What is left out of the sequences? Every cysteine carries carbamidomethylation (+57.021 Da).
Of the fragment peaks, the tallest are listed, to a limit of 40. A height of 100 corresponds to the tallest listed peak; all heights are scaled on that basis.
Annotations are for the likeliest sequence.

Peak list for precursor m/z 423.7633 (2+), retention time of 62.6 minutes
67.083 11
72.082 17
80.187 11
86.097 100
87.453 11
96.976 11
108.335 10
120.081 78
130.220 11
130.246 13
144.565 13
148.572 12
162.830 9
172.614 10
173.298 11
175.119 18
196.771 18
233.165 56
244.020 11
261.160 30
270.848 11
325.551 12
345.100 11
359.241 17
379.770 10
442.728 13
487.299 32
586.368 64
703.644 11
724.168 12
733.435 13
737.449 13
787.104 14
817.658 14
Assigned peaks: 72.082 [imm V] | 86.097 [imm L/I] | 120.081 [imm F] | 175.119 [y1] | 233.165 [a2] | 261.160 [b2] | 359.241 [y3] | 487.299 [y4] | 586.368 [y5] | 733.435 [y6]
Call: LFVQALR
Estimated confidence: 99%
Not ruled out: none
Molecular formula: C40H67N11O9
Monoisotopic mass: 845.5123 Da
Intensity explained: 60%
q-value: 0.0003
Species: Dicentrarchus labrax
Precursor neutral mass: 845.512 Da
Residues whose order the peaks leave open: A5-L6

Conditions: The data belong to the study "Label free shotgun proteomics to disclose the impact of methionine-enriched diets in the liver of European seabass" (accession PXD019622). Taxonomy: Dicentrarchus labrax. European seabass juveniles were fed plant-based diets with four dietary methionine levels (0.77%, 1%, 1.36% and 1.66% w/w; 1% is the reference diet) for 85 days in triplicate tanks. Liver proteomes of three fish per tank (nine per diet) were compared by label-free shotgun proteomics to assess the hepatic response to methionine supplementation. Recorded for this sample: material: liver; time: 85 days of feeding. enzyme=trypsin. The mass spectrometer was Q Exactive.